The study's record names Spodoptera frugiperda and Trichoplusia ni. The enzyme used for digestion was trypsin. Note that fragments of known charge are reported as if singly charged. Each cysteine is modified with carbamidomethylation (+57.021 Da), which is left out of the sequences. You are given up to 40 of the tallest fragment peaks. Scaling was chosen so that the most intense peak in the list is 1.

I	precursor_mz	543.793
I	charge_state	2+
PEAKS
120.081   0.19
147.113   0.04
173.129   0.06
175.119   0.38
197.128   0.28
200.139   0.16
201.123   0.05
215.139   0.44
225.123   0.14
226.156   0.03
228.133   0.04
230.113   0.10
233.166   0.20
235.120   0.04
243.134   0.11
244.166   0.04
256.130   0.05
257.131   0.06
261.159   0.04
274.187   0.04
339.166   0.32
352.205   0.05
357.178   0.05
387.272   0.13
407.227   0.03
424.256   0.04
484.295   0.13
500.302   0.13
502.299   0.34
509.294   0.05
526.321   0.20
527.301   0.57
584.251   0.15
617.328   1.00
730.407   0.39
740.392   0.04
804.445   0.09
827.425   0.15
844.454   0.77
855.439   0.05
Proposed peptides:
1. ELNIDDIVR, probability 99%
Modifications: none; Theoretical neutral mass: 1085.5717 Da; Share of listed intensity explained: 62%; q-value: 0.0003; Organism: Trichoplusia ni; Observed mass: 1085.571 Da
Fragment annotation: 175.119: y1, 200.139: internal-LN-28, 215.139: a2, 225.123: b2-18, 228.133: internal-LN, 243.134: b2, 274.187: y2, 339.166: b3-18, 357.178: b3, 387.272: y3, 502.299: y4, 617.328: y5, 730.407: y6, 827.425: y7-17, 844.454: y7